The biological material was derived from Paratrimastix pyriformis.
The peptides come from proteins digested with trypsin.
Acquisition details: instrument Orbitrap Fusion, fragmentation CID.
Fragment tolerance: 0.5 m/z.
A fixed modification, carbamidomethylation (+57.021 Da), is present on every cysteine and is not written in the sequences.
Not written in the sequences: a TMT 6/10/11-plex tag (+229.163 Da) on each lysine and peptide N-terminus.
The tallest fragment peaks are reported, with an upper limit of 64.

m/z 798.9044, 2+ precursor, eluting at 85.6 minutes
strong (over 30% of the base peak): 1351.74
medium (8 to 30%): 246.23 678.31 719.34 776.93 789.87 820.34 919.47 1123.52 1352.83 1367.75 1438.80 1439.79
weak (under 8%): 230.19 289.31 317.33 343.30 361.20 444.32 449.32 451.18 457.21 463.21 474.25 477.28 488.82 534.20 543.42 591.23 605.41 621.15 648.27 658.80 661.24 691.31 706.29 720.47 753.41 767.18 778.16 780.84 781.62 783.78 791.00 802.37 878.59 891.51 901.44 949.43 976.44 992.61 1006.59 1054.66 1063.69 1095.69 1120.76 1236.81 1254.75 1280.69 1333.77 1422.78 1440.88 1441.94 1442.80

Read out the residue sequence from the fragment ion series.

The precursor's neutral mass is 1595.794 Da, given m/z 798.9044 and charge 2+.

y series, reading in from the C-terminus, initial value water plus a proton (19.018):
y2 246.23: +227.21 = a gap (could be A + R, or L/I + N, or Q + V, in either order)
y3 361.20: +114.97 = D
y4 474.25: +113.05 = L/I
y6 678.31: +204.06 = a gap (could be F + G, or G + M(+15.99), in either order)
y8 878.59: +200.28 = a gap (could be A + E, or L/I + S, or T + V, in either order)
y ion 1006.59: +128.00 = a gap (could be Q, or A + G, in either order)
y ion 1063.69: +57.10 = G
y ion 1120.76: +57.07 = G
y ion 1280.69: +159.93 = C(+57.02)
Beyond the last y ion, up to the whole peptide (MH+): 316.11 = S with the terminal +229.16

b series, N-terminal residue first, counted from a proton (1.007):
b1 317.33: +316.32 = S with the terminal +229.16
b2 477.28: +159.95 = C(+57.02)
b3 534.20: +56.92 = G
b4 591.23: +57.03 = G
b5 648.27: +57.04 = G
b6 719.34: +71.07 = A
b7 820.34: +101.00 = T
b8 919.47: +99.13 = V
b9 976.44: +56.97 = G
b10 1123.52: +147.08 = F
b11 1236.81: +113.29 = L/I
b12 1351.74: +114.93 = D
b13 1422.78: +71.04 = A
From the final b ion to the full peptide (MH+, water subtracted): 156.01 = R

Record: peptide SCGGGATVGFLDAR, matched; mass 1595.793 Da, calculated. The steps do not tell L from I, so the letters chosen there are not shown by the ladders.

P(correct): 99%
Ions assigned: 1351.74 = b12, 789.87 = precursor-H2O^2, 246.23 = y2, 1352.83 = b12 isotope, 919.47 = b8, 719.34 = b6, 820.34 = b7, 1123.52 = b10, 678.31 = y6, 976.44 = b9, 1280.69 = y13, 1236.81 = b11, 1120.76 = y12, 1063.69 = y11, 878.59 = y8, 891.51 = a8, 1422.78 = b13, 648.27 = b5, 901.44 = b8-H2O, 1333.77 = b12-H2O, 477.28 = b2, 534.20 = b3, 1006.59 = y10, 691.31 = a6, 317.33 = b1, 289.31 = a1, 591.23 = b4, 449.32 = a2, 802.37 = b7-H2O, 457.21 = y4-NH3, 720.47 = b6 isotope, 474.25 = y4, 361.20 = y3